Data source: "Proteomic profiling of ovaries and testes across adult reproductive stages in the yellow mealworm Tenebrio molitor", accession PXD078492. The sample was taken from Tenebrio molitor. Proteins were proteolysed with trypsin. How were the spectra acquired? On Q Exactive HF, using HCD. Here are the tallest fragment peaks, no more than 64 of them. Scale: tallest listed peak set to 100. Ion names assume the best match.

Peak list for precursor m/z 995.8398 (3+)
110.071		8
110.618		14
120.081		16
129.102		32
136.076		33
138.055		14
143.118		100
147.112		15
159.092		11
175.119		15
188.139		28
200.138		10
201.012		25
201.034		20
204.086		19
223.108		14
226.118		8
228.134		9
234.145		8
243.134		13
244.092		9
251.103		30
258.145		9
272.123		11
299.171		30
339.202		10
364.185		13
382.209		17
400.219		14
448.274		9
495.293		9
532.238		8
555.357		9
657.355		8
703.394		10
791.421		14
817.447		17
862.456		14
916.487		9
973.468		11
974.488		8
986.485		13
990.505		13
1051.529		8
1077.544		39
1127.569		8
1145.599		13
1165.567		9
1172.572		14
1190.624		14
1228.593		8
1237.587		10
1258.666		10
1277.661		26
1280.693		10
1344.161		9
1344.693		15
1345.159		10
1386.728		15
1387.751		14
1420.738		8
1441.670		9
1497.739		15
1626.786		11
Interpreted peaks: y1 = 147.112; y6 = 703.394; y7 = 817.447; y10 = 1145.599; y20++ = 1172.572; y23++ = 1344.161; b2 = 299.171; b3 = 400.219; y1-H2O = 129.102; y2-H2O = 258.145; y21-NH3++ = 1228.593; b3-H2O = 382.209; b4-H2O = 495.293; a1 = 143.118
Hits: {"(cam)-IQTIENELDQTQEQLTQVNGKLEEK": 0.35}
Neutral mass: 2984.498 Da